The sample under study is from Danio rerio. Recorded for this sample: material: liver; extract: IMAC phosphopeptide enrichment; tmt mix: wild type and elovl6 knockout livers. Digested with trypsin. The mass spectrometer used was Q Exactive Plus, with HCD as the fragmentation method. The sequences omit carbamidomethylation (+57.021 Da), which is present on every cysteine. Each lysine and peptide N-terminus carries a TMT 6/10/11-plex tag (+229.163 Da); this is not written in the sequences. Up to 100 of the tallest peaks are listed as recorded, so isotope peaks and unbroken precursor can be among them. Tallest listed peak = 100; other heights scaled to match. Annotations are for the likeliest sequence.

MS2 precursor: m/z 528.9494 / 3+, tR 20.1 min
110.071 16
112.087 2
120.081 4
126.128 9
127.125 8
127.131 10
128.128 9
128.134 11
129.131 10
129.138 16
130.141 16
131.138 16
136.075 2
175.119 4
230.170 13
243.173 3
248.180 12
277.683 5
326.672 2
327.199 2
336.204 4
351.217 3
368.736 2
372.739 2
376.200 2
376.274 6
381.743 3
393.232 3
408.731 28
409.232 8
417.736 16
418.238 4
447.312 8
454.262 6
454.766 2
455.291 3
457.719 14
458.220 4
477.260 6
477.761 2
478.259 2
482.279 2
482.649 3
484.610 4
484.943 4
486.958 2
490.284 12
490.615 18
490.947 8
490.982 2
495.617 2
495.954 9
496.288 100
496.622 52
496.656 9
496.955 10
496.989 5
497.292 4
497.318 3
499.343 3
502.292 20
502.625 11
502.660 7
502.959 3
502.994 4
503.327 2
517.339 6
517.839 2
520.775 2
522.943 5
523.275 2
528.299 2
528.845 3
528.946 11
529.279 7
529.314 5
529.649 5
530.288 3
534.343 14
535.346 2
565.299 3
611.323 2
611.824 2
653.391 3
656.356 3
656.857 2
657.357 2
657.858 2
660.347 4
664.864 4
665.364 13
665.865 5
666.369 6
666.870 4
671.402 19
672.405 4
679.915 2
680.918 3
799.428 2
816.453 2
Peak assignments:
y1+ +K	376.27
y2+ +A	447.31
y3+ +S	534.34
y4+ +H	671.40
y4++	336.20
b2++ +VR	243.17
b3++ +S(+79.97)	326.67
b5++ +FD	457.72
y4-H2O+	653.39
y4-H2O++	327.20
b3-H3PO4++	277.68
b4-H3PO4++	351.22
b5-H3PO4+	816.45
b5-H3PO4++	408.73
b6-H3PO4++	477.26
b7-H3PO4++	520.78
p-H3PO4+++	496.29
p-H2O+++	522.94
p+++	528.95
immonium H	110.07
immonium R-NH3	112.09
immonium F	120.08
whole tag	230.17
tag reporter	126.13
tag reporter	127.13
tag reporter	127.13
tag reporter	128.13
tag reporter	128.13
tag reporter	129.13
tag reporter	129.14
tag reporter	130.14
tag reporter	131.14
b5-H3PO4++ iso1	409.23
b5++ iso1	458.22
b6-H3PO4++ iso1	477.76
b6-H3PO4++ iso2	478.26
p-H3PO4+++ iso1	496.62
p-H3PO4+++ iso2	496.96
p-H3PO4+++ iso3	497.29
p-H2O+++ iso1	523.28
p+++ iso1	529.28
y3+ iso1	535.35
y4+ iso1	672.41
Putative IDs: {"VRS(+79.97)FDHSAK": "99%"}
PTMs: phosphorylation on S3 | Mass error: +2.3 ppm | Source protein: 4'-phosphopantetheine phosphatase (pank4, A0A8M1P4R1) | Protein positions: 59-67 | Observed mass: 1583.826 Da | Order not fixed by the main ion series: V1-R2, F4-D5